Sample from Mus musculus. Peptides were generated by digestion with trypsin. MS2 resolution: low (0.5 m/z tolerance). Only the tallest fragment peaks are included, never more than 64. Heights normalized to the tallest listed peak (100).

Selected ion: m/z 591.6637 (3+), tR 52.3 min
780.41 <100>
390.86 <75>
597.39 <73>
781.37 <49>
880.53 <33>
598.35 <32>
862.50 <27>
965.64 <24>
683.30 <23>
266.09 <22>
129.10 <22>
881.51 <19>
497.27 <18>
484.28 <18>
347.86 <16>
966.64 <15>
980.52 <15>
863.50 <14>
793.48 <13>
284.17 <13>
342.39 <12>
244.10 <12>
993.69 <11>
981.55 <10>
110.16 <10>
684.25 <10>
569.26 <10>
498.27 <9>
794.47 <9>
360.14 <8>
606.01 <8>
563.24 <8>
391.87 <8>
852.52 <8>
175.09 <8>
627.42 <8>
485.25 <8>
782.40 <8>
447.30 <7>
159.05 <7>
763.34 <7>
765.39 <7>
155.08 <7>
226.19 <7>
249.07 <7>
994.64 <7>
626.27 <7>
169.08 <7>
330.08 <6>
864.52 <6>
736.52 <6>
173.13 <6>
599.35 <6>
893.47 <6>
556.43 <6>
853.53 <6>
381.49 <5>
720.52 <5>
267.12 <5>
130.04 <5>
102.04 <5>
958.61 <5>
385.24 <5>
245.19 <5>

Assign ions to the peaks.
y1 +R	175.09
y3 +GQ	360.14
y4 +H	497.27
y5 +E	626.27
y6 +G	683.30
y6++	342.39
y7 +P	780.41
y7++	390.86
y8 +L	893.47
y8++	447.30
y9 +S	980.52
b3 +RVE	385.24
b4 +V	484.28
b5 +L	597.39
b6++ +P	347.86
b7 +V	793.48
b8 +S	880.53
b9 +L	993.69
y7-NH3	763.34
b8-H2O	862.50
a1	129.10
imm(H)	110.16
b4 isotope	485.25
b5 isotope	598.35
y6 isotope	684.25
y7 isotope	781.37
b7 isotope	794.47
b8-H2O isotope	863.50
b8 isotope	881.51
y9 isotope	981.55
b9 isotope	994.64

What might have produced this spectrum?
RVEVLPVSLPGEHGQR (confident)

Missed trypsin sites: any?
1 altogether: after R1.

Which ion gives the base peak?
What appears at m/z 780.41 is y7, namely the last 7 residues (PGEHGQR), charge 1+.

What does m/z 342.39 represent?
Identity of m/z 342.39: y6++ - the last 6 residues (GEHGQR), charge 2+.

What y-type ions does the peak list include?
y1, y3, y4, y5, y6, y7, y8 and y9.